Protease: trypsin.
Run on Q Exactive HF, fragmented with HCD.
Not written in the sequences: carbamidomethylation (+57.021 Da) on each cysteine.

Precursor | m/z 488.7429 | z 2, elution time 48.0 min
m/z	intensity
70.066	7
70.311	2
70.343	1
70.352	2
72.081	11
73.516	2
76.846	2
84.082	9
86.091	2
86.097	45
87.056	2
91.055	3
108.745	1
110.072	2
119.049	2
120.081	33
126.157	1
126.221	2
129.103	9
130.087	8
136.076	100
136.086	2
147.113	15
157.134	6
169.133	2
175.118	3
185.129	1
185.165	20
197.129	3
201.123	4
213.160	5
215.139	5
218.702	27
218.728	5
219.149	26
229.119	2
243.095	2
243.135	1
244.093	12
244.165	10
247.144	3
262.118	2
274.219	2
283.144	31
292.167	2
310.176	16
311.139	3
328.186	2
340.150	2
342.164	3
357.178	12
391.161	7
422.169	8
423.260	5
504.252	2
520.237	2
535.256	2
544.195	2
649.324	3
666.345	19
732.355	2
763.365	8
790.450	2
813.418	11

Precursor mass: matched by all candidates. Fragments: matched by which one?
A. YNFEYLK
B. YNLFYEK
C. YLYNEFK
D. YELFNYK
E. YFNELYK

E, which is YFNELYK. A count of matched b and y ions gives 3 for A, 2 for B, 2 for C, 3 for D and 6 for E.

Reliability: 99%
Labelled peaks:
84.082	K-NH3 immonium
86.097	L/I immonium
87.056	N immonium
120.081	F immonium
129.103	y1-H2O
130.087	y1-NH3
136.076	Y immonium
147.113	y1
215.139	EL-CO internal
243.135	EL internal
244.093	NE internal
262.118	FN internal
283.144	a2
292.167	y2-H2O
310.176	y2
311.139	b2
357.178	NEL internal
391.161	FNE internal
423.260	y3
520.237	NELY internal
649.324	y5-NH3
666.345	y5
813.418	y6
Probably mixed in: LVDIICDK/2 at m/z 488.26, with b2 213.160, b3 328.186, y3 422.169, y4 535.256, y6 763.365